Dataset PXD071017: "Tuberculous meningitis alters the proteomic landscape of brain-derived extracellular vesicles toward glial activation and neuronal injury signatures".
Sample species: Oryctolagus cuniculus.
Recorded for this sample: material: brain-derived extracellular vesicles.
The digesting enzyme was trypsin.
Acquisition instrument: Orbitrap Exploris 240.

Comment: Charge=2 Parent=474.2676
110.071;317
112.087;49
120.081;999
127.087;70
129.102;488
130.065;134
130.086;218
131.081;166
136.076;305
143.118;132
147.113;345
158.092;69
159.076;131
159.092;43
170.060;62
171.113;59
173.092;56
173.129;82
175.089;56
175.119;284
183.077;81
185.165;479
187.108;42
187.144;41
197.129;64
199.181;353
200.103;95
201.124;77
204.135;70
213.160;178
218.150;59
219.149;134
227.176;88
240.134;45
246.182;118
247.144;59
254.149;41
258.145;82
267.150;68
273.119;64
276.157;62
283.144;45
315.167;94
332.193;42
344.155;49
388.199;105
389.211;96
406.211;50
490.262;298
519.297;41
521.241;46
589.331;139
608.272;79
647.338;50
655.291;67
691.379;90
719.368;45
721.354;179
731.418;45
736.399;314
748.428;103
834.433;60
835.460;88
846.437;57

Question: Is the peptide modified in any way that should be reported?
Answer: Negative.

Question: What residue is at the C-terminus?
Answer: Lysine (K).

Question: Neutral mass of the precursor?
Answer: 946.521 Da, calculated as (m/z − 1.00728) × 2.

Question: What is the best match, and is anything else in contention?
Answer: {"IILSNMEK": 0.99}

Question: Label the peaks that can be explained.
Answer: 147.113 (y1+) | 276.157 (y2+) | 521.241 (y4+) | 608.272 (y5+) | 721.354 (y6+) | 834.433 (y7+) | 227.176 (b2+) | 129.102 (y1-H2O+) | 130.086 (y1-NH3+) | 258.145 (y2-H2O+) | 199.181 (a2+)

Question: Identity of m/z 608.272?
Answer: The m/z 608.272 peak is y5+, meaning the last 5 residues (SNMEK), charge 1+.

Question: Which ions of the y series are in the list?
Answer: y1, y2, y4, y5, y6 and y7.

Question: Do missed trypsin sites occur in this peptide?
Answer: The peptide contains none.